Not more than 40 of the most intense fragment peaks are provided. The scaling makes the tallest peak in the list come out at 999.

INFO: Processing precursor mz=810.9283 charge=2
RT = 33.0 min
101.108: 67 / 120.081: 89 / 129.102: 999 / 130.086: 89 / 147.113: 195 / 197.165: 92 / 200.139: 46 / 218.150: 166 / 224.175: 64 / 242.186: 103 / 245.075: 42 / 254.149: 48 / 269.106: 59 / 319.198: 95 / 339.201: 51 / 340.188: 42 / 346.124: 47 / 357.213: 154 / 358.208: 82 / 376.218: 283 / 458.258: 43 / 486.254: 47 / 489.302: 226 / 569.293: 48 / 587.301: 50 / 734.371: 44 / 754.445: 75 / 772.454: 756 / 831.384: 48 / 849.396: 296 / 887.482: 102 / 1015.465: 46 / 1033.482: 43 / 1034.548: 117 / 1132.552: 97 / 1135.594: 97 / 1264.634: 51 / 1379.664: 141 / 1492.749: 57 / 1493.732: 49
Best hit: KLDETFDPSVLGTAK
Estimated confidence: almost certain, 99%
Mods: none
Monoisotopic mass: 1619.8407 Da
Matched intensity: 95%
Cleavages seen: 13 of 14
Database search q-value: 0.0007
Residues the ladder does not order: P8-S9
Annotation: 147.113 [y1]; 218.150 [y2]; 319.198 [y3]; 376.218 [y4]; 489.302 [y5]; 772.454 [y8]; 887.482 [y9]; 1034.548 [y10]; 1135.594 [y11]; 1264.634 [y12]; 1379.664 [y13]; 1492.749 [y14]; 242.186 [b2]; 357.213 [b3]; 486.254 [b4]; 587.301 [b5]; 734.371 [b6]; 849.396 [b7]; 1033.482 [b9]; 1132.552 [b10]; 129.102 [y1-H2O]; 130.086 [y1-NH3]; 200.139 [y2-H2O]; 358.208 [y4-H2O]; 754.445 [y8-H2O]; 224.175 [b2-H2O]; 339.201 [b3-H2O]; 340.188 [b3-NH3]; 569.293 [b5-H2O]; 831.384 [b7-H2O]; 1015.465 [b9-H2O]; 101.108 [a1]; 458.258 [a4]; 245.075 [internal DE]; 346.124 [internal DET]; 120.081 [imm F]

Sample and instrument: The sample was sourced from Prorocentrum donghaiense. Experimental condition: material: cells (field phytoplankton); setting: coastal sea, dinoflagellate bloom area; extract: tryptic peptides, high-pH reversed-phase fraction. Proteins were proteolysed with trypsin. Fragmentation: HCD; instrument: Q Exactive HF.